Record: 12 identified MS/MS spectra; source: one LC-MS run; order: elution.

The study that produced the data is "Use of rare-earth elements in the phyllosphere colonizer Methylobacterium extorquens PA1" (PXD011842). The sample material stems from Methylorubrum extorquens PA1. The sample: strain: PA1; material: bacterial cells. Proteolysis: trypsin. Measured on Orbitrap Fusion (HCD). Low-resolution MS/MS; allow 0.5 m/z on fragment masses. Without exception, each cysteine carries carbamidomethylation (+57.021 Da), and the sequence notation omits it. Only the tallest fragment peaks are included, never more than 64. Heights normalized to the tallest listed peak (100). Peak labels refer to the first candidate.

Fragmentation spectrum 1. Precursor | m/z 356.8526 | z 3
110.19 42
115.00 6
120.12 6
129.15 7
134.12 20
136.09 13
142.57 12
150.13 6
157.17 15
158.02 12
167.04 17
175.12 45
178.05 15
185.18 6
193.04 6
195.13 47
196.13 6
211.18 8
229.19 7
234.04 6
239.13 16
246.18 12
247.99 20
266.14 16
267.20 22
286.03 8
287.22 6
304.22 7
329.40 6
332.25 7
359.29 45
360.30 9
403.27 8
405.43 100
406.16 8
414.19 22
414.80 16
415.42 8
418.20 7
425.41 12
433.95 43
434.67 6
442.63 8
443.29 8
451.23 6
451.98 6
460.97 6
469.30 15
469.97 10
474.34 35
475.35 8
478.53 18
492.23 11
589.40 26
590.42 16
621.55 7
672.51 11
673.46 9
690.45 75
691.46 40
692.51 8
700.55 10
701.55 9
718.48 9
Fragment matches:
y1	175.12
y2	246.18
y3	359.29
y4	474.34
y5	589.40
y6	690.45
y7++	414.19
y9++	478.53
b2	185.18
y2-NH3	229.19
y7-H2O++	405.43
y8-H2O++	433.95
b8-H2O++	403.27
a2 or y1-H2O	157.17
imm(H)	110.19
y3 13C	360.30
y4 13C	475.35
y6 13C	691.46
Possible sequences:
1) LAGHTDDLAR (confidence 99%)
Modifications: none
Mass error: -0.0 ppm
Explained intensity: 53%
Precursor neutral mass: 1067.536 Da

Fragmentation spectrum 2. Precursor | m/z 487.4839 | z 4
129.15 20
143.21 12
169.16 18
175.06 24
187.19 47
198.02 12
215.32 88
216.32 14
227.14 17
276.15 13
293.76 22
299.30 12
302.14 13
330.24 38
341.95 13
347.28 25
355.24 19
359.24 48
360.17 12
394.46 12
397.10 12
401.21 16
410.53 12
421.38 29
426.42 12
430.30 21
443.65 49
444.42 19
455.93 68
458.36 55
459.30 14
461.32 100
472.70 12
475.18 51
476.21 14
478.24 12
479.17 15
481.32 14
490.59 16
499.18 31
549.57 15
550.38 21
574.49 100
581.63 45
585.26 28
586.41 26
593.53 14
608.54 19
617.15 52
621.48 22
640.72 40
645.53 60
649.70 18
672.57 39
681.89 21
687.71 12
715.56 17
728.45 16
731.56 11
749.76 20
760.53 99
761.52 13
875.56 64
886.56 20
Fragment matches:
y3	421.38
y4	550.38
y5	621.48
y7	886.56
y9++	581.63
y10++	617.15
b3	359.24
b4	458.36
b5++	293.76
b6	715.56
a4	430.30
b3 13C	360.17
b4 13C	459.30
Possible sequences:
1) SRDVQEAM[+15.9949]QHQAEFVR (confidence 99%)
Modifications: oxidation on M8
Mass error: +0.0 ppm
Explained intensity: 20%
Precursor neutral mass: 1945.906 Da

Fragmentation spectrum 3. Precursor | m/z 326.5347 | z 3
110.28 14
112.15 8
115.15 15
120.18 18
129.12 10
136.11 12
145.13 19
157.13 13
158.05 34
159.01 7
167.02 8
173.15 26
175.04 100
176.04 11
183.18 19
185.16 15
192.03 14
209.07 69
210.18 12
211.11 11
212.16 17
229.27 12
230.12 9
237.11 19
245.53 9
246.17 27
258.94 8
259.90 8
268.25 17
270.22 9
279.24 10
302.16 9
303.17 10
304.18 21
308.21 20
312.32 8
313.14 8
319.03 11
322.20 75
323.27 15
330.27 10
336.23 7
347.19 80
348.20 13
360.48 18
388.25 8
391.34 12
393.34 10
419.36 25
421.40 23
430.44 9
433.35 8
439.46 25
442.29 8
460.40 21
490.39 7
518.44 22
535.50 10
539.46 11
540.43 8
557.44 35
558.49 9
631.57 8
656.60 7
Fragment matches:
y1	175.04
y2	246.17
y3	347.19
y4	460.40
y5	557.44
y5++	279.24
y6	656.60
b2	185.16
b3	322.20
b4	421.40
b5	518.44
b6	631.57
b3-H2O	304.18
a2 or y1-H2O	157.13
imm(H)	110.28
y5 13C	558.49
Possible sequences:
1) LAHVPLTAR (confidence 99%)
Modifications: none
Mass error: +0.5 ppm
Explained intensity: 42%
Precursor neutral mass: 976.582 Da

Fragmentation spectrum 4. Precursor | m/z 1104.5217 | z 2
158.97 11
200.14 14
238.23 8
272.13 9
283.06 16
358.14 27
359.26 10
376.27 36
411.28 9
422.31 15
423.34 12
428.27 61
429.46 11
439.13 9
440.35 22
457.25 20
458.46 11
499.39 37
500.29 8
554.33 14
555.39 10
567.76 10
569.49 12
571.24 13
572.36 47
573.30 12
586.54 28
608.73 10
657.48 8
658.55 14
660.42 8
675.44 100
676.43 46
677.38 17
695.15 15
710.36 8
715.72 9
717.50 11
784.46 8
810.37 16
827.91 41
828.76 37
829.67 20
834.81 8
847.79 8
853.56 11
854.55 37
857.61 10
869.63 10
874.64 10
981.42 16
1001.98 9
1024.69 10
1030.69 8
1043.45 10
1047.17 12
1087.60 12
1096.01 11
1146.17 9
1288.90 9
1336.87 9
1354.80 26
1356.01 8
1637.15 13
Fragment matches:
y6	572.36
y9	854.55
b3	358.14
b10	1024.69
b13	1354.80
b21++	1047.17
y5-H2O	457.25
b13-H2O	1336.87
a5 or y6-H2O	554.33
y6 13C	573.30
Possible sequences:
1) M[+15.9949]LPHSLGGQSQTTPANPSASNP (confidence 90%)
Modifications: oxidation on M1
Mass error: +0.5 ppm
Explained intensity: 19%
Precursor neutral mass: 2207.029 Da

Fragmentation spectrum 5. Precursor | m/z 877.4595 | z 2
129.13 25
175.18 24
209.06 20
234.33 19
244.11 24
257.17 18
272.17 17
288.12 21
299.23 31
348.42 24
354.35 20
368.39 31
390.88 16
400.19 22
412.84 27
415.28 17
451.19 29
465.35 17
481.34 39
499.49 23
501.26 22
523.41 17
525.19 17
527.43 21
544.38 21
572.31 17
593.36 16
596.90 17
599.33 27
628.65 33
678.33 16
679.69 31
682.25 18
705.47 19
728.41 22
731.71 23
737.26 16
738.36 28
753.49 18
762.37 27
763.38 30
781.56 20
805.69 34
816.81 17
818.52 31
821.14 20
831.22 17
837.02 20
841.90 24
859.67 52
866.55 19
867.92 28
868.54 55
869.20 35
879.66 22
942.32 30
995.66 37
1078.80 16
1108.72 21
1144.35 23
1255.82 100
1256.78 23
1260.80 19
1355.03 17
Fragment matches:
y2	234.33
y7	866.55
y8	995.66
y9	1108.72
y10	1255.82
y10++	628.65
y11	1355.03
y11++	678.33
y14++	821.14
b3	299.23
b4	400.19
b5	499.49
b11	1260.80
b12++	679.69
y1-H2O	129.13
b5-H2O	481.34
p-H2O++	868.54
y10 13C	1256.78
Possible sequences:
1) IGQTVFIEESRPYSK (confidence 99%)
Modifications: none
Mass error: -0.1 ppm
Explained intensity: 34%
Precursor neutral mass: 1752.904 Da

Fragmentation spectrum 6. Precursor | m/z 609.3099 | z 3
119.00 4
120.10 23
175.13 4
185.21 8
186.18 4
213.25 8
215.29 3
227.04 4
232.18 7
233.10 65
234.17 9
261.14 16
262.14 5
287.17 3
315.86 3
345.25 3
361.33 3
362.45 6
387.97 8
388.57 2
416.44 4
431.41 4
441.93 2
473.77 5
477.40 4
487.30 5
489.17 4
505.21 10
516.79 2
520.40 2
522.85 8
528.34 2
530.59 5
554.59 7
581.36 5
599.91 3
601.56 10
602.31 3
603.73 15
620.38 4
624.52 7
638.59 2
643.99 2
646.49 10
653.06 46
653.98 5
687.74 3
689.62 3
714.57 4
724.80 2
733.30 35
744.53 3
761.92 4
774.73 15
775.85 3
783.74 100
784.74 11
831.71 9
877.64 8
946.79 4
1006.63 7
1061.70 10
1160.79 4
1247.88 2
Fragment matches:
y1	175.13
y2	232.18
y3	345.25
y6	646.49
y7	774.73
y8	831.71
y8++	416.44
y9	946.79
y10	1061.70
y11	1160.79
y12	1247.88
y12++	624.52
y13++	653.06
y14++	733.30
y15++	783.74
b2	261.14
b3	362.45
y2-NH3	215.29
a2	233.10
y11+++ or y7++	387.97
p-H2O+++	603.73
imm(F)	120.10
y7 13C	775.85
Possible sequences:
1) FITCGSVDDGKSTLIGR (confidence 99%)
Modifications: only the fixed ones
Mass error: +2.1 ppm
Explained intensity: 67%
Precursor neutral mass: 1824.908 Da

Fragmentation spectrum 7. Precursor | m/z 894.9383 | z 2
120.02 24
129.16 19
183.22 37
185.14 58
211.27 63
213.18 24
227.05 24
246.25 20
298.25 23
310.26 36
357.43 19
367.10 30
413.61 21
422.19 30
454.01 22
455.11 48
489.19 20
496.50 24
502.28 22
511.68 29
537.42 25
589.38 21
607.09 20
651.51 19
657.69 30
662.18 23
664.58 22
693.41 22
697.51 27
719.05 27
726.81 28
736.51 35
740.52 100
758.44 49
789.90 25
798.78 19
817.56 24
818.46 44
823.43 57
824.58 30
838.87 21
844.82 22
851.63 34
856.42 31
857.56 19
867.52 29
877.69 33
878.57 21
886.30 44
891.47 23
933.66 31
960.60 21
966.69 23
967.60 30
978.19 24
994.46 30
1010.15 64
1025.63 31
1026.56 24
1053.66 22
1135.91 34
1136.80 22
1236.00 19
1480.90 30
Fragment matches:
y7	823.43
y9	1025.63
y13++	740.52
y14++	789.90
y15++	838.87
b2	211.27
b3	310.26
b8	851.63
b9	966.69
a2	183.22
a7	736.51
p-H2O++	886.30
y7 13C	824.58
y9 13C	1026.56
Possible sequences:
1) IPVPEEVSDPAYETSR (confidence 90%)
Modifications: none
Mass error: +2.4 ppm
Explained intensity: 29%
Precursor neutral mass: 1787.862 Da

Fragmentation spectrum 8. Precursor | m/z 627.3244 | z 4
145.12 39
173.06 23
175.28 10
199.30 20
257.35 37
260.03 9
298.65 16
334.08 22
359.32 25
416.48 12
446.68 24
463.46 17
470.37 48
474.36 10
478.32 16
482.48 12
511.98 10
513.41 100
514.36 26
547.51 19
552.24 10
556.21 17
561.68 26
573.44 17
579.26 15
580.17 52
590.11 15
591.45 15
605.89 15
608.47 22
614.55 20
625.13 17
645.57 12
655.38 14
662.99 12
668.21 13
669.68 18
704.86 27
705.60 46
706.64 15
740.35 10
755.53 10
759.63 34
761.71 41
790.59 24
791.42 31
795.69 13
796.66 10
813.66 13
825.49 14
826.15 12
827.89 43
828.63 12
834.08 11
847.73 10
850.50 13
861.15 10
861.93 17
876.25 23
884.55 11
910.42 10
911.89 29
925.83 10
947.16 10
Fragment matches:
y1	175.28
y3	416.48
y4	513.41
y4++	257.35
y5	614.55
y8	813.66
b2	173.06
b5	474.36
b11++	605.89
b14++	755.53
b16++	847.73
b17++	876.25
b18++	911.89
b19++	947.16
a2	145.12
y4 13C	514.36
Possible sequences:
1) TAPFGDQERAHLDAALGAATPIQR (confidence 99%)
Modifications: none
Mass error: -1.6 ppm
Explained intensity: 30%
Precursor neutral mass: 2505.268 Da

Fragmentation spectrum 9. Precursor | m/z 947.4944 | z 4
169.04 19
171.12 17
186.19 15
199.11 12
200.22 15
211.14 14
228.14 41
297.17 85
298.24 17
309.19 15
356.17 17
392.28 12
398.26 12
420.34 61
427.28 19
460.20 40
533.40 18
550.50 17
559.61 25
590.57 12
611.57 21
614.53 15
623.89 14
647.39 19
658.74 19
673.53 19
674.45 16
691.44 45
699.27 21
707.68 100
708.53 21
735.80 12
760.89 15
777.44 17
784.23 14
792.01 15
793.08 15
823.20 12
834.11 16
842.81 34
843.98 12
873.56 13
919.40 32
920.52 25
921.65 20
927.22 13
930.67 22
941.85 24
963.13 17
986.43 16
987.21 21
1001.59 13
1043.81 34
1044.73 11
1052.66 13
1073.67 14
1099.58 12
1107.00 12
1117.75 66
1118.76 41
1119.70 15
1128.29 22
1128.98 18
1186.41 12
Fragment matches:
y9	919.40
y9++	460.20
y11	1117.75
y11++	559.61
y14++	707.68
b2	228.14
b3	356.17
b4	427.28
b6	611.57
b14++	792.01
y6-NH3	647.39
b2-NH3	211.14
b21-H2O++	1128.29
a2	200.22
b15++ or y17++	842.81
y11-H2O or b20-H2O++	1099.58
y11 13C	1118.76
Possible sequences:
1) VQQALAYTSEHLQLTPPPQIGTPAQPTPASEMGTVK (confidence 90%)
Modifications: none
Mass error: +4.9 ppm
Explained intensity: 37%
Precursor neutral mass: 3785.948 Da

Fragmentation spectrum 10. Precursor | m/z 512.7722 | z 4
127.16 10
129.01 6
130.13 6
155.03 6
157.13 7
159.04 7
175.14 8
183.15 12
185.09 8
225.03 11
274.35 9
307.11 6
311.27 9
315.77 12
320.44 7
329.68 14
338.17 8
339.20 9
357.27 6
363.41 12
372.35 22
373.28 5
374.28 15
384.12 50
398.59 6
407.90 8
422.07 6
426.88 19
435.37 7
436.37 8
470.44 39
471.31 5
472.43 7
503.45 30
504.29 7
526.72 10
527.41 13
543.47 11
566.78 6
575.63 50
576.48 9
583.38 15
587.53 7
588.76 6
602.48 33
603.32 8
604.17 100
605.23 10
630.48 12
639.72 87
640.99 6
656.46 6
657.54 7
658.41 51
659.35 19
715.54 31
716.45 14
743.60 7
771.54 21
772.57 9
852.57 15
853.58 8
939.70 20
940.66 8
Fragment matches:
y1	175.14
y3	374.28
y4	503.45
y5	602.48
y6	715.54
y7	852.57
y8	939.70
y8++	470.44
y10++	575.63
y10+++	384.12
y11++	604.17
y12++	639.72
y16+++	583.38
b4	587.53
b5	658.41
b5++	329.68
b6	771.54
b7++	422.07
y3-NH3	357.27
y7++ or y12+++	426.88
y12-H2O++ or a5	630.48
y4 13C	504.29
y5 13C	603.32
b5 13C	659.35
y6 13C	716.45
b6 13C	772.57
y7 13C	853.58
y8 13C	940.66
Possible sequences:
1) DWREALAGPISHLVEQAR (confidence 99%)
Modifications: none
Mass error: -0.1 ppm
Explained intensity: 70%
Precursor neutral mass: 2047.060 Da

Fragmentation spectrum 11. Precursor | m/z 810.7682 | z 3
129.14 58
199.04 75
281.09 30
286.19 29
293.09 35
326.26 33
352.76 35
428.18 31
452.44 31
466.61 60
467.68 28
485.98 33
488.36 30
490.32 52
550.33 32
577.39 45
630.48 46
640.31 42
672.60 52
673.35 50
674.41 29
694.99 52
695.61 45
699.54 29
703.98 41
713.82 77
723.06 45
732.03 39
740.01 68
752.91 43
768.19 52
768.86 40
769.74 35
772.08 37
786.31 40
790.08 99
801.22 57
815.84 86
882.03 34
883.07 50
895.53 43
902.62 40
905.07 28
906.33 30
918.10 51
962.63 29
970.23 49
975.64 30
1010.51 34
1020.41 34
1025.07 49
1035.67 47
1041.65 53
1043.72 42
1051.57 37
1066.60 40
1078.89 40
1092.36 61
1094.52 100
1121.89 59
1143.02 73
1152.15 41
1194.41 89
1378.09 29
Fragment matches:
y8	975.64
y8++	488.36
y12++	695.61
y19++	1051.57
b2	129.14
b7	630.48
b11	1041.65
b20++	1035.67
b21++	1092.36
b22++	1143.02
Possible sequences:
1) AGAEGPFKGLIEGIDLTERDLTK (confidence 90%)
Modifications: none
Mass error: +1.1 ppm
Explained intensity: 16%
Precursor neutral mass: 2429.283 Da

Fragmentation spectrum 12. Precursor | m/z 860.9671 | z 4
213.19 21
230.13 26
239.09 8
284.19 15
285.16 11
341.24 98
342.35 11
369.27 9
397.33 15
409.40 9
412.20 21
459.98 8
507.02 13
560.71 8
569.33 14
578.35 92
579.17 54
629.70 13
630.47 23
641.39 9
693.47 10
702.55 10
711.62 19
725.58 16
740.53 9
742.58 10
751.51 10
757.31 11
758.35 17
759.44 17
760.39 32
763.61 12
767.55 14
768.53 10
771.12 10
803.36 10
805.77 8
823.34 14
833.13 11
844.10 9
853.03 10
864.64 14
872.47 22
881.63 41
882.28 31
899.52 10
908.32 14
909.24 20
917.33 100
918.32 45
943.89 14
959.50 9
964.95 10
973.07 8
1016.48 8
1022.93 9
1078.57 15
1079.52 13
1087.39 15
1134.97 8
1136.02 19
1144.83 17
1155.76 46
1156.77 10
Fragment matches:
y6	630.47
y7	759.44
y8	872.47
y11	1155.76
y11++	578.35
b15++	767.55
b17++	881.63
b18++	917.33
b21++	1087.39
y11 13C	1156.77
Possible sequences:
1) QKGGTLNVALHTLSLEVAPDQIPDAIEVDLAGR (confidence 90%)
Modifications: none
Mass error: +2.4 ppm
Explained intensity: 31%
Precursor neutral mass: 3439.839 Da